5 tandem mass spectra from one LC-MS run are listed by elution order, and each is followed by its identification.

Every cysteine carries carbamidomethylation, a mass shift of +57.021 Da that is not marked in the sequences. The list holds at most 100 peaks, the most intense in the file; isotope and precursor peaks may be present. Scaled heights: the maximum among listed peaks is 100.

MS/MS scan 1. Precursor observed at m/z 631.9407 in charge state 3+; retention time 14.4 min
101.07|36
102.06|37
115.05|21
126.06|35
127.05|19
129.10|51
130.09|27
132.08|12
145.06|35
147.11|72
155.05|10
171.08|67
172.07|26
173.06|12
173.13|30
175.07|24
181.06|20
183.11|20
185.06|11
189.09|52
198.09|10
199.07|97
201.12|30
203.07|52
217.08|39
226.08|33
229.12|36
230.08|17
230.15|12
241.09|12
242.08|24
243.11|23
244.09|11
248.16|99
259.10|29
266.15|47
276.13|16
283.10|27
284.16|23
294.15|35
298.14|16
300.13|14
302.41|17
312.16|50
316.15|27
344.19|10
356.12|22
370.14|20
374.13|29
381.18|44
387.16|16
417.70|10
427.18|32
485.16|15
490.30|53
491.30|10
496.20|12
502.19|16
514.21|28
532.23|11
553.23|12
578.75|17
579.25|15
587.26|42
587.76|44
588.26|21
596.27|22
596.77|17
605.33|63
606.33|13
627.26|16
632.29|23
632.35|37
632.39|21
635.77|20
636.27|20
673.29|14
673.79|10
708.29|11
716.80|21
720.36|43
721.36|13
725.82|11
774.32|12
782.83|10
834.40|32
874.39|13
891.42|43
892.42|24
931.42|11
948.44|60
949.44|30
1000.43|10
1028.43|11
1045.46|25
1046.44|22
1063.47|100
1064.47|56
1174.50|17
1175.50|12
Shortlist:
1) ESLDSGNQN(+0.98)GGNDDK(+114.04)TK, highly likely, 90%
Mods: deamidation on N9 and a diglycine remnant of ubiquitin on K15
Monoisotopic mass: 1892.7984 Da
Ion assignments:
101.07 immonium Q
102.06 a1
115.05 int(GG)
127.05 int(SG-H2O)
129.10 y1-H2O
130.09 y1-NH3
145.06 int(SG)
147.11 y1
172.07 int(GN)
173.06 int(N(+0.98)G)
173.13 int(SL-CO)
175.07 int(DS-CO)
183.11 int(SL-H2O)
185.06 int(DS-H2O)
189.09 a2
199.07 b2-H2O
201.12 int(SL)
203.07 int(DS)
217.08 b2
229.12 int(LD)
230.08 int(ND)
230.15 y2-H2O
241.09 int(SGN-H2O)
243.11 int(NQ)
244.09 int(QN(+0.98))
248.16 y2
259.10 int(SGN)
298.14 int(SLD-H2O)
300.13 int(GNQ)
312.16 b3-H2O
316.15 int(SLD)
344.19 int(K(+114.04)T)
374.13 int(DSGN)
387.16 int(SGNQ)
417.70 y6(2+)
427.18 b4-H2O
490.30 y3
491.30 y3 13C
514.21 b5-H2O
587.26 y10-H2O(2+)
587.76 y10-NH3(2+)
588.26 y10-NH3(2+) 13C
596.27 y10(2+)
596.77 y10(2+) 13C
605.33 y4
606.33 y4 13C
673.29 y12-NH3(2+)
673.79 y12-NH3(2+) 13C
716.80 y13-NH3(2+)
720.36 y5
721.36 y5 13C
774.32 y14-NH3(2+)
782.83 y14(2+)
834.40 y6
874.39 y7-NH3
891.42 y7
892.42 y7 13C
931.42 y8-NH3
948.44 y8
949.44 y8 13C
1045.46 y9-H2O
1046.44 y9-NH3
1063.47 y9
1064.47 y9 13C
1174.50 y10-NH3
1175.50 y10-NH3 13C

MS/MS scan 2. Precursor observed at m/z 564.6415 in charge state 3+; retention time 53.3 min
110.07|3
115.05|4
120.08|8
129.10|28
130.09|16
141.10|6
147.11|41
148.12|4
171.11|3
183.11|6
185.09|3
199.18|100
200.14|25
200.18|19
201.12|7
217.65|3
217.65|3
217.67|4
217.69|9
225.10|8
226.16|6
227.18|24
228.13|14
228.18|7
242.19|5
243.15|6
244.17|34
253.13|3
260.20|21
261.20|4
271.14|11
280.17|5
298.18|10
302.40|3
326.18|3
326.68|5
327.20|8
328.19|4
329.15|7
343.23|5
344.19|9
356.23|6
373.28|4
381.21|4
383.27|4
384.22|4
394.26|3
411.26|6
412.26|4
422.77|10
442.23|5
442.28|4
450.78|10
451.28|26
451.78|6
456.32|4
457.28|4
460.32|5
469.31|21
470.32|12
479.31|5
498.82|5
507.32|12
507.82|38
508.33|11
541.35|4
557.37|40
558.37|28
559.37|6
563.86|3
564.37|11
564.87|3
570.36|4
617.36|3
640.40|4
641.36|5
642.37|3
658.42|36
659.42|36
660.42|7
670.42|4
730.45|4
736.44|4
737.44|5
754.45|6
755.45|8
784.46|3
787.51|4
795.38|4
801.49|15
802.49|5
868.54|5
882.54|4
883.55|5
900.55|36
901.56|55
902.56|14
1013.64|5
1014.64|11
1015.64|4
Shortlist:
1) SHK(+114.04)NVDLNDVLVPK, highly likely, 90%
Mods: a diglycine remnant of ubiquitin on K3
Monoisotopic mass: 1690.9002 Da
Ion assignments:
110.07 immonium H
129.10 y1-H2O
130.09 y1-NH3
147.11 y1
148.12 y1 13C
225.10 b2
226.16 y2-H2O
244.17 y2
343.23 y3
456.32 y4
670.42 y6
784.46 y7
795.38 b6

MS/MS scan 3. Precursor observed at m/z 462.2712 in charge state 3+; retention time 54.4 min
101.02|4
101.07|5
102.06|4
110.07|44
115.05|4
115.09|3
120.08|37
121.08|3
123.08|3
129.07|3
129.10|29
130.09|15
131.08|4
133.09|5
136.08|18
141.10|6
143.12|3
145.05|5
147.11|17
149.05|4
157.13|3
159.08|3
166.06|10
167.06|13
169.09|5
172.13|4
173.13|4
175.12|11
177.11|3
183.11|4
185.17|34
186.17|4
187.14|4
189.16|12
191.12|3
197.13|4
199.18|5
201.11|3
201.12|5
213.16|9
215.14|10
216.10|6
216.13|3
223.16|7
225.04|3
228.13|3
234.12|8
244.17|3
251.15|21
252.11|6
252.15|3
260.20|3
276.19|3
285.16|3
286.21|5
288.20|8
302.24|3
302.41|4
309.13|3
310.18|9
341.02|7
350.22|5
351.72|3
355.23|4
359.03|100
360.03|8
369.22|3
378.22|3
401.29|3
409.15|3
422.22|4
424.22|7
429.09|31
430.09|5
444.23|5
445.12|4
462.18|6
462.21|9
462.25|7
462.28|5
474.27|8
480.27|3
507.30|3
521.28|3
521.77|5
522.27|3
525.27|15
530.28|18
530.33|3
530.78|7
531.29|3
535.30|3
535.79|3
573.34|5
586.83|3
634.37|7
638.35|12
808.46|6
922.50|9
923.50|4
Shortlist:
1) IVIHNGIITNYK, almost certain, 99%
Mods: none
Monoisotopic mass: 1383.7874 Da
Ion assignments:
110.07 immonium H
129.10 y1-H2O
130.09 y1-NH3
136.08 immonium Y
147.11 y1
185.17 a2
186.17 a2 13C
213.16 b2
285.16 int(NGI)
309.13 int(HNG)
310.18 y2
350.22 int(VIH)
422.22 int(IHNG)
424.22 y3
521.28 y9-H2O(2+)
521.77 y9-NH3(2+)
522.27 y9-NH3(2+) 13C
525.27 y4
530.28 y9(2+)
530.78 y9(2+) 13C
531.29 y9(2+) 13C2
586.83 y10(2+)
634.37 b6
638.35 y5
808.46 y7
922.50 y8
923.50 y8 13C

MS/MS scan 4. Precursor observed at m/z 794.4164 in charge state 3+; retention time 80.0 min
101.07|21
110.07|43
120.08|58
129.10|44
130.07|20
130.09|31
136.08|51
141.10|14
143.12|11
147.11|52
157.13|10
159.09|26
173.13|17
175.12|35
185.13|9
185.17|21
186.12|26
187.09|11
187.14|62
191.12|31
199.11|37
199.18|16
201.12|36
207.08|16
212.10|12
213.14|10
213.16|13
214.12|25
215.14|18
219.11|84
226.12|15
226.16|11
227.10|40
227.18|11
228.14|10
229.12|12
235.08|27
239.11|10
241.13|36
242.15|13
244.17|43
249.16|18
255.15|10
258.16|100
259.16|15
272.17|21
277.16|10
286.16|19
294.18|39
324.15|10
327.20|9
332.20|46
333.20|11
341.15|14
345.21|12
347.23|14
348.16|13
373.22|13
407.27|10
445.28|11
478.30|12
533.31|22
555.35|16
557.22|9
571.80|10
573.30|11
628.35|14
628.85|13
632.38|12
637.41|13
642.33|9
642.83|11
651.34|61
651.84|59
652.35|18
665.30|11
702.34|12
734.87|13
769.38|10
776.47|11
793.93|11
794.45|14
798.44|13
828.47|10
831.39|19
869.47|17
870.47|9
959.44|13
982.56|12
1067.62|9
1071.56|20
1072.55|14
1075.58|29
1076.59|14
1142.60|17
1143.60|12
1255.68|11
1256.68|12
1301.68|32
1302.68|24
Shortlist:
1) M(+15.99)SLSDWHLAVK(+114.04)LADQPLTPK with an M+1 precursor, highly likely, 90%
Mods: oxidation on M1 and a diglycine remnant of ubiquitin on K11
Monoisotopic mass: 2379.2257 Da
Ion assignments:
101.07 immonium Q
110.07 immonium H
129.10 y1-H2O
130.09 y1-NH3
147.11 y1
159.09 immonium W
207.08 a2
226.16 y2-H2O
235.08 b2
244.17 y2
327.20 y3-H2O
345.21 y3
348.16 b3
555.35 y5
798.44 y7
869.47 y8
870.47 y8 13C
982.56 y9

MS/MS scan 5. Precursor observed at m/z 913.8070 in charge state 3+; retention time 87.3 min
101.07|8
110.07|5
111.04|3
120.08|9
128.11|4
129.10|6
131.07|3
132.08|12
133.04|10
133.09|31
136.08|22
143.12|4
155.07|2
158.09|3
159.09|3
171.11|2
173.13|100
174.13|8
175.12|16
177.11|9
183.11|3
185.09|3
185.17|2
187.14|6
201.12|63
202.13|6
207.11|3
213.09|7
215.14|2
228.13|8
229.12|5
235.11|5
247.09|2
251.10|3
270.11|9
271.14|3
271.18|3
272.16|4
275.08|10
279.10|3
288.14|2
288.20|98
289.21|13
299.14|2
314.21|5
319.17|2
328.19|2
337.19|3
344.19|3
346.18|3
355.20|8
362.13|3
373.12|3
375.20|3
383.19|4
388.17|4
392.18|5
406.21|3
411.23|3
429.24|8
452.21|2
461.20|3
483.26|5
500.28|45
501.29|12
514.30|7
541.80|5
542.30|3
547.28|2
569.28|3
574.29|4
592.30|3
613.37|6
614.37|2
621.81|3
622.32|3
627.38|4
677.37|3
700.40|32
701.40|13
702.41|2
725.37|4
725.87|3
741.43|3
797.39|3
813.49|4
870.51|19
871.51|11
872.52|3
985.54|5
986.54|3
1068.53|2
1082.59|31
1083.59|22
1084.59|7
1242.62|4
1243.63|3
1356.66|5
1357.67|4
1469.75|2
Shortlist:
1) TVLDYYK(+114.04)TGIINCPDGISIPDLR with an M+2 precursor, almost certain, 99%
Mods: a diglycine remnant of ubiquitin on K7
Monoisotopic mass: 2736.3793 Da
Ion assignments:
133.04 immonium C(cam)
136.08 immonium Y
143.12 int(GI-CO)
158.09 y1-NH3
171.11 int(GI)
173.13 a2
174.13 a2 13C
175.12 y1
183.11 b2-H2O
185.09 int(PD-CO)
201.12 b2
202.13 b2 13C
213.09 int(PD)
228.13 int(IN)
229.12 int(LD)
247.09 int(NC-CO)
251.10 int(DY-CO)
270.11 int(PDG)
271.18 y2-NH3
272.16 int(TGI)
275.08 int(NC)
279.10 int(DY)
288.20 y2
289.21 y2 13C
314.21 b3
328.19 int(VLD)
344.19 int(K(+114.04)T)
373.12 int(CPD)
383.19 int(PDGI)
388.17 int(INC)
392.18 int(LDY)
406.21 int(YK(+114.04))
411.23 b4-H2O
429.24 b4
483.26 y4-NH3
500.28 y4
501.29 y4 13C
514.30 int(K(+114.04)TGI)
541.80 y10(2+)
542.30 y10(2+) 13C
569.28 int(YYK(+114.04))
574.29 b5-H2O
592.30 b5
613.37 y5
614.37 y5 13C
621.81 y11(2+)
622.32 y11(2+) 13C
700.40 y6
701.40 y6 13C
702.41 y6 13C2
813.49 y7
870.51 y8
871.51 y8 13C
872.52 y8 13C2
985.54 y9
986.54 y9 13C
1082.59 y10
1083.59 y10 13C
1084.59 y10 13C2
1242.62 y11
1243.63 y11 13C
1356.66 y12
1357.67 y12 13C
1469.75 y13

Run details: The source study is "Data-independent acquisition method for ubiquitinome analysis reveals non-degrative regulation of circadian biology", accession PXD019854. The sample was sourced from Homo sapiens. Experimental condition: strain: U2OS; material: cells; treatment: MG132 (proteasome inhibitor); dose: 10 µM; time: 4 h; medium: DMEM with 10% fetal bovine serum; extract: diGly (K-ε-GG) antibody enrichment; fraction: pool P2. Digestion: trypsin. Instrument = Q Exactive; fragmentation = HCD.